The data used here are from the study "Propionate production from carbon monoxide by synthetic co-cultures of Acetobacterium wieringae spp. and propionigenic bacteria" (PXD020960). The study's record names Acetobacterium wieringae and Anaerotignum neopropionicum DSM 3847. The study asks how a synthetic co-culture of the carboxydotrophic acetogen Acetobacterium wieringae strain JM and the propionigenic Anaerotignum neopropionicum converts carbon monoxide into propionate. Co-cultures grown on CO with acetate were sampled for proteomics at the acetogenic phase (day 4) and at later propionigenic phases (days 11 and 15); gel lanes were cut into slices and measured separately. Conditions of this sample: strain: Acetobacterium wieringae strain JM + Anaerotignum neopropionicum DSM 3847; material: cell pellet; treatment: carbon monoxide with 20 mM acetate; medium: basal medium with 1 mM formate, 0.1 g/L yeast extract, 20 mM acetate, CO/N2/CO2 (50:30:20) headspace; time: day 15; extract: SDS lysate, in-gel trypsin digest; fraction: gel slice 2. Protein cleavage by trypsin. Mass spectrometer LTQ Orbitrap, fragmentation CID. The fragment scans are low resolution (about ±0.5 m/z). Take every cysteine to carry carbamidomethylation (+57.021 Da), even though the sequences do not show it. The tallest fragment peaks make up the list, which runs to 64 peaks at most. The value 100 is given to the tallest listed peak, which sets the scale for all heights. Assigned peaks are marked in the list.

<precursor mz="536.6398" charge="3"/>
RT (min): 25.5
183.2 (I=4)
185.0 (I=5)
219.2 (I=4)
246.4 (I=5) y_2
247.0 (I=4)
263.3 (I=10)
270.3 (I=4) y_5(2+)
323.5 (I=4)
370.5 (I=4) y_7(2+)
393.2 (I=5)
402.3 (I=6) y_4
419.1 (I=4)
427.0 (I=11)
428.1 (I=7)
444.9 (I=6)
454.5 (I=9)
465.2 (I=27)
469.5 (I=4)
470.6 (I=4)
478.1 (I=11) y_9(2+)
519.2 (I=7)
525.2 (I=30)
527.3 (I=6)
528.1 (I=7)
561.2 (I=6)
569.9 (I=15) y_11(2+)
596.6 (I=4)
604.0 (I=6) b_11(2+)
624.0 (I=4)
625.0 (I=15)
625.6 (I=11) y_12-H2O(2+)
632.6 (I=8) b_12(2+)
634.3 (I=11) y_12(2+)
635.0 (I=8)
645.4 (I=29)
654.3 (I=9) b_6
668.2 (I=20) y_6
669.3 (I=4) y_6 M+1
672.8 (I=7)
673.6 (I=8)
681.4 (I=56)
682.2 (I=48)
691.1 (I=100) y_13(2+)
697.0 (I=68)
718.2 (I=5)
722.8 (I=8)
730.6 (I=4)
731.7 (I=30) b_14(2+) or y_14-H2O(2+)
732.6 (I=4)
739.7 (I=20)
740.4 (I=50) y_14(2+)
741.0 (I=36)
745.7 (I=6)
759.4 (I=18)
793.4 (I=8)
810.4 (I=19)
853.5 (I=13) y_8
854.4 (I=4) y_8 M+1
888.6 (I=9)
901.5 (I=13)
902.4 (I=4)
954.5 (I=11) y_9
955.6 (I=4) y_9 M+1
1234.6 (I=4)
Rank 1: KVLEALTNAEHGVVK (very strong, 99%)
PTMs: none
Elemental formula: C71H122N20O22
Calculated monoisotopic mass: 1606.9043 Da
Precursor mass error: -4.2 ppm
Intensity explained: 36%
Protein: Acetate kinase (ackA, A0A136WBA6)
Taxon: Anaerotignum neopropionicum
Neutral mass: 1606.898 Da